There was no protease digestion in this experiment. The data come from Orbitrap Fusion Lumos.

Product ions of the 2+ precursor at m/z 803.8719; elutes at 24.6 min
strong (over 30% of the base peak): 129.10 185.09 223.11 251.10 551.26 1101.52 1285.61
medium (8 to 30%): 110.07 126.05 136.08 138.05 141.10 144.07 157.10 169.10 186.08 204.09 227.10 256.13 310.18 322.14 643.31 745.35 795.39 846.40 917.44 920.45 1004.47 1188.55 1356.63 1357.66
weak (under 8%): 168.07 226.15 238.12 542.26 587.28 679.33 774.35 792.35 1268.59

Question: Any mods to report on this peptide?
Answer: The answer is no.

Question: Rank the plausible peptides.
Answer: {"SYAPSPSATGTGGYKY": "very strong"}

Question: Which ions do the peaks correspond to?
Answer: Imm-Y = 136.08 | int AP-CO = 141.10 | int PS-CO = 157.10 | int AP = 169.10 | int PS = 185.09 | a2 = 223.11 | int APS-H2O = 238.12 | b2 = 251.10 | int APS = 256.13 | y2 = 310.18 | b3 = 322.14 | y11-H2O^2 = 542.26 | y11^2 = 551.26 | y5 = 587.28 | y13^2 = 643.31 | y7 = 745.35 | y8 = 846.40 | y9 = 917.44 | y10 = 1004.47 | y11 = 1101.52 | y12 = 1188.55 | y13 = 1285.61

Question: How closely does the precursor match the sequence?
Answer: theoretical_mz=803.8728; error=-1.2 ppm.

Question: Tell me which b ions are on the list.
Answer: b2 and b3.

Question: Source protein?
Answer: Cuticle protein 19.8-like isoform X1 (LOC103521394, A0A1S3DMB4), residues 129 to 144.

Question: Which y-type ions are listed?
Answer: y2, y5, y7, y8, y9, y10, y11, y12 and y13.